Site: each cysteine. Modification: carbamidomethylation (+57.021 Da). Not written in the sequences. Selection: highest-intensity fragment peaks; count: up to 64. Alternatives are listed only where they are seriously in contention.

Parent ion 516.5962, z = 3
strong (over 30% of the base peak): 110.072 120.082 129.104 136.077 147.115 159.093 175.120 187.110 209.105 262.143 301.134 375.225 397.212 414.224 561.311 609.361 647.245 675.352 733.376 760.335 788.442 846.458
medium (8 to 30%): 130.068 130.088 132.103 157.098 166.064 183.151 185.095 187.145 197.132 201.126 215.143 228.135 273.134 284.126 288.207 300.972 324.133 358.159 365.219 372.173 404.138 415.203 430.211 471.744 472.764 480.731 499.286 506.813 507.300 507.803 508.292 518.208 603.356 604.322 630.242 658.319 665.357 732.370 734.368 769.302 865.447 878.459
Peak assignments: y1 +K 147.115; y2 +D 262.143; y3 +L 375.225; y4 +W 561.311; y5 +N 675.352; y6 +I 788.442; b4 518.208; b5 +E 647.245; b5^2+ 324.133; b6 +I 760.335; y1-H2O 129.104; y1-NH3 130.088; y5-NH3 658.319; internal WLD 415.203; W immonium 159.093
Plausible peptides:
1. DKCNEIINWLDK | 0.99
Backbone bonds with an ion: 8 of 11
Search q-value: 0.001
Protein match: Heat shock cognate 71 kDa protein (HSPA8, P11142)
Residues: 572-583
Species: Homo sapiens

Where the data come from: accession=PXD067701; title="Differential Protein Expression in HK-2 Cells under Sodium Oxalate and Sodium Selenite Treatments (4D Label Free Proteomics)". The biological material was derived from Homo sapiens. Sample details: strain: HK-2; material: cells. Cleavage enzyme: trypsin. Acquired on Q Exactive with HCD.